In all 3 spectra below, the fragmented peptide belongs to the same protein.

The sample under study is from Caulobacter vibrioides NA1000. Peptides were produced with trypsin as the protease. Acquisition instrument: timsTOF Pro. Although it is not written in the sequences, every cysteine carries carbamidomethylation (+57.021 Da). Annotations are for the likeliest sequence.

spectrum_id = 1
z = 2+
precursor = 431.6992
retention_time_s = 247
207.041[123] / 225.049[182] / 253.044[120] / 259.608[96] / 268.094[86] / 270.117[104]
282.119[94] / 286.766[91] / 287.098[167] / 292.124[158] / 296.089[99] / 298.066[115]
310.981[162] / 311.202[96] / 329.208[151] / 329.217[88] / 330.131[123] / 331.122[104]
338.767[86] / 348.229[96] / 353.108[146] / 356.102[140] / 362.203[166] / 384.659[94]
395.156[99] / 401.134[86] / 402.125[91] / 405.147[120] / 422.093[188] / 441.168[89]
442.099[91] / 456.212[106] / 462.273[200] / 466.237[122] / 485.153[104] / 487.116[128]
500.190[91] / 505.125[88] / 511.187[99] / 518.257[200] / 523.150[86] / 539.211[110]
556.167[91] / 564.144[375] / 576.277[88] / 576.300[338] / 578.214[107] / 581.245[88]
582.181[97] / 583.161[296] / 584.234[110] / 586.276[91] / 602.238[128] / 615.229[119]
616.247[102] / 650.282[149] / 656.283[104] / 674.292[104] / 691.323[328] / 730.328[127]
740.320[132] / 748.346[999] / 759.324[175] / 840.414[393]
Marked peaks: 576.300 = y5, 691.323 = y6 +D, 748.346 = y7 +G, 287.098 = b3 +NGD, 402.125 = b4 +D, 329.217 = y3-H2O, 674.292 = y6-NH3, 730.328 = y7-H2O, 331.122 = internal-DNT
Best hit: NGDDNTVK
Est. probability: 98%
Other contenders: none

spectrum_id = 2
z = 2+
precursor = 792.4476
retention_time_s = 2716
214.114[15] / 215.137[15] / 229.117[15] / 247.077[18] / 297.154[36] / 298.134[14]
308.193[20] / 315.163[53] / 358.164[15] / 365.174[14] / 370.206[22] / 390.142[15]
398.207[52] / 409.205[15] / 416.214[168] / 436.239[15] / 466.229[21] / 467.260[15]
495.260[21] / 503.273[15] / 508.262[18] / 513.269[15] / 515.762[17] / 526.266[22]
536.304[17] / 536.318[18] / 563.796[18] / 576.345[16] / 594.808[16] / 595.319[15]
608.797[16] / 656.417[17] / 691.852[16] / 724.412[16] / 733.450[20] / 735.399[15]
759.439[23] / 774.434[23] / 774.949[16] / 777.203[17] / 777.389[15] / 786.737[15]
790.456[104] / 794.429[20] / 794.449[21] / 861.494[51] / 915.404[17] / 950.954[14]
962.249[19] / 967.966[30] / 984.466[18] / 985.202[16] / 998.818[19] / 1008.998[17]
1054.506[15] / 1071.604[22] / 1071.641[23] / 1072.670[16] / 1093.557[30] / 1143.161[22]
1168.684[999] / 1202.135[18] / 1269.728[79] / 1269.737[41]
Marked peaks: 436.239 = y3 +FNR, 733.450 = y6 +ALL, 790.456 = y7 +G, 861.494 = y8 +A, 1071.641 = y10 +PL, 536.318 = y10²⁺, 1168.684 = y11 +P, 1269.728 = y12 +T, 315.163 = b3 +NSL, 416.214 = b4 +T, 513.269 = b5 +P, 794.449 = b8 +PLA, 297.154 = b3-H2O, 298.134 = b3-NH3, 398.207 = b4-H2O, 495.260 = b5-H2O, 215.137 = internal-LT
Best hit: NSLTPPLAGALLFNR
Est. probability: 99%
Other contenders: none

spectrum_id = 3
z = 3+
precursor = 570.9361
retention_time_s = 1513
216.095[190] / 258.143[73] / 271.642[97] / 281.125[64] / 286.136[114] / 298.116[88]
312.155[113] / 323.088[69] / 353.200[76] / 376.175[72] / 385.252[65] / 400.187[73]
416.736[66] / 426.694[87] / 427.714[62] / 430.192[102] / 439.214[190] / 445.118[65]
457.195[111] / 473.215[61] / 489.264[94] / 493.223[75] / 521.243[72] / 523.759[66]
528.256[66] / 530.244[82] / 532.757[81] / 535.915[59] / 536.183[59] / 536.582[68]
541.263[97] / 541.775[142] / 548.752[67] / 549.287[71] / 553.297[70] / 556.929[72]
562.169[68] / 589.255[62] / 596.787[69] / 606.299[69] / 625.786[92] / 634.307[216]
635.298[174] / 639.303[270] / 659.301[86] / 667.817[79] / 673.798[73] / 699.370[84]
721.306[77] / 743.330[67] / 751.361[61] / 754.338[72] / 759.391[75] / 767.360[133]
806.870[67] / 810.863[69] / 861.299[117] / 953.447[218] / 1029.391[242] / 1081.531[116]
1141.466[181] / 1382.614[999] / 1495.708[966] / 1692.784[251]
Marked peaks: 439.214 = y3 +YEK, 639.303 = y5 +AE, 767.360 = y6 +Q, 953.447 = y7 +W, 1081.531 = y8 +K, 541.263 = y8²⁺, 634.307 = y10²⁺ +GE, 1382.614 = y11 +D, 1495.708 = y12 +I, 216.095 = b2 +TN, 258.143 = y2-H2O, 532.757 = y8-NH3²⁺, 596.787 = y9-H2O²⁺, 625.786 = y10-NH3²⁺, 312.155 = b3-NH3, 430.192 = internal-DGEK
Best hit: TNIDGEKWQAEYEK
Est. probability: 99%
Other contenders: none

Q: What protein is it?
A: Aminopeptidase N (CCNA_03680, A0A0H3CCT8).

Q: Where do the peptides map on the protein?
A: NSLTPPLAGALLFNR (228-242), TNIDGEKWQAEYEK (598-611), NGDDNTVK (1185-1192).

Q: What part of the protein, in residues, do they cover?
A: Sequence coverage is 3% (37 of 1195 residues).